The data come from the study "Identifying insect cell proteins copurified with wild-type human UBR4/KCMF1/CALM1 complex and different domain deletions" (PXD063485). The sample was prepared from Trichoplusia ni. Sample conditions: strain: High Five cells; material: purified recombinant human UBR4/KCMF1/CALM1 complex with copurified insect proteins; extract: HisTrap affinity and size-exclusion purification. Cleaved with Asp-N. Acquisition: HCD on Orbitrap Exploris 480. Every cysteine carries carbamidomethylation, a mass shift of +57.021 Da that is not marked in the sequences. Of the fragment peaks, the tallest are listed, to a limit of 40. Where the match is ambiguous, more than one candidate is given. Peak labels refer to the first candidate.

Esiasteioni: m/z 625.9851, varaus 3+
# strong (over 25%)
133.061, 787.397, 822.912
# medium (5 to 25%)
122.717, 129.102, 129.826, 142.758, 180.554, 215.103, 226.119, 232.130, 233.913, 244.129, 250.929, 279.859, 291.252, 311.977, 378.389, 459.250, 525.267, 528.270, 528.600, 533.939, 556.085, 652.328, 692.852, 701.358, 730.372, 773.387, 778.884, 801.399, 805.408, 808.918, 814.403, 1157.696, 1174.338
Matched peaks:
* 133.061 = y(1)
* 215.103 = y(2)-NH3
* 226.119 = b(2)-H2O
* 232.130 = y(2)
* 244.129 = b(2)
* 652.328 = b(12)^2
* 692.852 = b(13)-H2O^2
* 730.372 = b(14)^2
* 778.884 = b(15)-NH3^2
* 787.397 = b(15)^2
* 814.403 = b(16)-NH3^2
* 822.912 = b(16)^2
Peptide call: DKTSQAKEKASEVGNAVN (confidence 0.90)
Theoretical neutral mass: 1874.9334 Da | Cleavages seen: 6 of 17 | From protein: Ankyrin-1-like isoform X1 (LOC113497879, A0A7E5VYS0) | Location: 2070-2087 | Organism: Trichoplusia ni | Precursor neutral mass: 1874.933 Da | Residues whose order the peaks leave open: D1-K2, T3-E12, V13-G14